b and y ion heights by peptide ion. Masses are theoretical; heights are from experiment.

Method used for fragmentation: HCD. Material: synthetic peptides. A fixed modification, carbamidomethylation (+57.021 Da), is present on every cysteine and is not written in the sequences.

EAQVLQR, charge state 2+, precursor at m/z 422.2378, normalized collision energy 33
> 175.119 (rel. int. 81) y1
> 303.178 (rel. int. 44) y2
> 416.262 (rel. int. 100) y3
> 515.330 (rel. int. 73) y4
> 643.389 (rel. int. 37) y5

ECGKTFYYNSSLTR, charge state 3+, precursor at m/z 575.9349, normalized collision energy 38
> 175.119 (rel. int. 64) y1
> 195.129 (rel. int. 1) y3^2
> 276.167 (rel. int. 33) y2
> 290.081 (rel. int. 10) b2
> 347.102 (rel. int. 1) b3
> 389.251 (rel. int. 42) y3
> 475.197 (rel. int. 3) b4
> 476.283 (rel. int. 65) y4
> 563.315 (rel. int. 100) y5
> 576.245 (rel. int. 7) b5
> 677.358 (rel. int. 97) y6
> 690.351 (rel. int. 2) y11^2
> 718.862 (rel. int. 1) y12^2
> 723.313 (rel. int. 5) b6
> 840.421 (rel. int. 39) y7
> 886.376 (rel. int. 4) b7
> 1003.484 (rel. int. 12) y8
> 1049.440 (rel. int. 1) b8
> 1150.553 (rel. int. 5) y9
> 1251.600 (rel. int. 6) y10

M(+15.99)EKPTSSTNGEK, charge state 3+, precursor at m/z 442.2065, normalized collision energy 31
> 147.113 (rel. int. 54) y1
> 276.155 (rel. int. 10) y2
> 277.085 (rel. int. 14) b2
> 318.153 (rel. int. 14) y6^2
> 333.177 (rel. int. 57) y3
> 447.220 (rel. int. 100) y4
> 460.720 (rel. int. 23) y9^2
> 548.267 (rel. int. 96) y5
> 603.281 (rel. int. 13) b5
> 635.299 (rel. int. 98) y6
> 722.332 (rel. int. 62) y7
> 823.379 (rel. int. 15) y8
> 920.432 (rel. int. 25) y9

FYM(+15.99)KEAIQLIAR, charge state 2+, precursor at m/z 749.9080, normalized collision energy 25
> 175.119 (rel. int. 12) y1
> 246.156 (rel. int. 18) y2
> 311.139 (rel. int. 14) b2
> 359.240 (rel. int. 12) y3
> 458.174 (rel. int. 32) b3
> 472.324 (rel. int. 12) y4
> 521.324 (rel. int. 9) y9^2
> 586.269 (rel. int. 15) b4
> 594.842 (rel. int. 100) y10^2
> 600.383 (rel. int. 31) y5
> 676.374 (rel. int. 38) y11^2
> 713.467 (rel. int. 33) y6
> 715.312 (rel. int. 23) b5
> 784.504 (rel. int. 69) y7
> 786.349 (rel. int. 14) b6
> 899.433 (rel. int. 13) b7
> 913.547 (rel. int. 87) y8
> 1027.492 (rel. int. 5) b8
> 1041.641 (rel. int. 55) y9
> 1140.576 (rel. int. 4) b9
> 1188.677 (rel. int. 17) y10
> 1253.660 (rel. int. 6) b10
> 1324.697 (rel. int. 2) b11

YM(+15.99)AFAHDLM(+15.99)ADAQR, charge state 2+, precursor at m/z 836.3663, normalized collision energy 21
> 175.119 (rel. int. 17) y1
> 311.106 (rel. int. 16) b2
> 374.215 (rel. int. 100) y3
> 382.143 (rel. int. 40) b3
> 529.212 (rel. int. 23) b4
> 536.746 (rel. int. 15) y9^2
> 560.279 (rel. int. 13) y5
> 572.264 (rel. int. 21) y10^2
> 600.249 (rel. int. 34) b5
> 681.317 (rel. int. 75) y12^2
> 707.314 (rel. int. 17) y6
> 737.308 (rel. int. 45) b6
> 754.835 (rel. int. 15) y13^2
> 820.398 (rel. int. 35) y7
> 852.334 (rel. int. 32) b7
> 935.425 (rel. int. 46) y8
> 965.419 (rel. int. 11) b8
> 1072.484 (rel. int. 76) y9
> 1112.454 (rel. int. 11) b9
> 1143.521 (rel. int. 48) y10
> 1290.590 (rel. int. 27) y11
> 1298.518 (rel. int. 46) b11
> 1361.627 (rel. int. 21) y12
> 1497.614 (rel. int. 14) b13

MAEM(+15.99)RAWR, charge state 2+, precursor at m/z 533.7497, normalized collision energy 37
> 175.119 (rel. int. 100) y1
> 203.085 (rel. int. 39) b2
> 294.672 (rel. int. 8) y4^2
> 332.127 (rel. int. 10) b3
> 361.198 (rel. int. 9) y2
> 368.190 (rel. int. 15) y5^2
> 432.235 (rel. int. 23) y3
> 468.229 (rel. int. 4) y7^2
> 864.414 (rel. int. 12) y6
> 892.380 (rel. int. 5) b7

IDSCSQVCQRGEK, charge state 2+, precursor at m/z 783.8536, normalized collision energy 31
> 229.118 (rel. int. 7) b2
> 316.150 (rel. int. 4) b3
> 333.177 (rel. int. 7) y3
> 489.278 (rel. int. 5) y4
> 617.337 (rel. int. 7) y5
> 626.282 (rel. int. 15) y10^2
> 669.798 (rel. int. 100) y11^2
> 727.312 (rel. int. 37) y12^2
> 777.367 (rel. int. 41) y6
> 790.340 (rel. int. 4) b7
> 876.436 (rel. int. 26) y7
> 1004.494 (rel. int. 14) y8
> 1091.526 (rel. int. 24) y9
> 1234.530 (rel. int. 6) b10

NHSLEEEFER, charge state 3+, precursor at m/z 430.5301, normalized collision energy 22
> 175.119 (rel. int. 29) y1
> 226.119 (rel. int. 15) y3^2
> 226.616 (rel. int. 4) b4^2
> 252.109 (rel. int. 17) b2
> 290.640 (rel. int. 3) y4^2
> 291.138 (rel. int. 8) b5^2
> 304.162 (rel. int. 31) y2
> 339.141 (rel. int. 15) b3
> 355.161 (rel. int. 3) y5^2
> 355.659 (rel. int. 6) b6^2
> 420.180 (rel. int. 4) b7^2
> 451.230 (rel. int. 100) y3
> 452.225 (rel. int. 67) b4
> 580.273 (rel. int. 52) y4
> 581.268 (rel. int. 70) b5
> 709.315 (rel. int. 31) y5
> 710.310 (rel. int. 44) b6
> 838.358 (rel. int. 1) y6
> 839.353 (rel. int. 11) b7